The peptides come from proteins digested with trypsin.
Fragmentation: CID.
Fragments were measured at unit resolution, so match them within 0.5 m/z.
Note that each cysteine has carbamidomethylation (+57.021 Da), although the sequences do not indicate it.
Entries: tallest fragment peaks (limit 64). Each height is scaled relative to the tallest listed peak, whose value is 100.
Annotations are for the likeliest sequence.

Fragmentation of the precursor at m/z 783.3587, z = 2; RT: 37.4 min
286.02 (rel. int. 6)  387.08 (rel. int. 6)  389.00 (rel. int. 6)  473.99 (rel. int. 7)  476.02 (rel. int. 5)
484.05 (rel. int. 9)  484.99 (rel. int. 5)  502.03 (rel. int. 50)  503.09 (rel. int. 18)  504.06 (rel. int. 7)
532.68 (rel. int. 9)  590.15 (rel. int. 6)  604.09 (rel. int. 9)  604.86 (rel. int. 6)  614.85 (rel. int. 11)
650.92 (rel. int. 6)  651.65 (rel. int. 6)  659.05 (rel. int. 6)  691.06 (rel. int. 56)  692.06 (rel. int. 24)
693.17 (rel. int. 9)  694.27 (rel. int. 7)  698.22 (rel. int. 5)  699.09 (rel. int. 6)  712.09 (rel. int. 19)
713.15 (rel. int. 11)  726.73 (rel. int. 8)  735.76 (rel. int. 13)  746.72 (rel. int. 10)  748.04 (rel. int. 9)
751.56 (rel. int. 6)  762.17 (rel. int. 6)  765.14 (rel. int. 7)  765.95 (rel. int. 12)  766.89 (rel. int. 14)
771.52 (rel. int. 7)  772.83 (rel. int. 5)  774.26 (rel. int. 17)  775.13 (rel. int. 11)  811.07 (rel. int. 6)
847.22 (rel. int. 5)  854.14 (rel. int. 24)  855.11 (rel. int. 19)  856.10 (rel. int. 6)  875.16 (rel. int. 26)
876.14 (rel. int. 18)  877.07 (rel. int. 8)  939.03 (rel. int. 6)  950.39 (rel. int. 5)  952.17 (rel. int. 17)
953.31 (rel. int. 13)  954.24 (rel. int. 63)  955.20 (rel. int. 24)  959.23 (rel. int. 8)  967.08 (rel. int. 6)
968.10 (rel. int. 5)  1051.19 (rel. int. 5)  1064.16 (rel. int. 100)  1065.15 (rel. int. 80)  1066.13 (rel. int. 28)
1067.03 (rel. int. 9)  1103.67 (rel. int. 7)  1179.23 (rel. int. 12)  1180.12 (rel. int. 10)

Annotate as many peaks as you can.
- 476.02: y4+
- 604.09: y5+
- 691.06: y6+
- 854.14: y7+
- 967.08: y8+
- 1064.16: y9+
- 532.68: y9++
- 1179.23: y10+
- 590.15: y10++
- 698.22: y12++
- 726.73: y13++
- 286.02: b3+
- 387.08: b4+
- 502.03: b5+
- 712.09: b7+
- 875.16: b8+
- 473.99: a5+
- 847.22: a8+
- 484.05: b5-H2O+ or y8++
- 774.26: precursor-H2O++
- 503.09: b5+ M+1
- 692.06: y6+ M+1
- 713.15: b7+ M+1
- 876.14: b8+ M+1
- 1065.15: y9+ M+1
- 1180.12: y10+ M+1

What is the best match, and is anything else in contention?
IGDTDPLYSQEGDR
Estimated confidence: 99%

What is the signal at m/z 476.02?
Peak m/z 476.02 -> y4+: the last 4 residues (EGDR), charge 1+.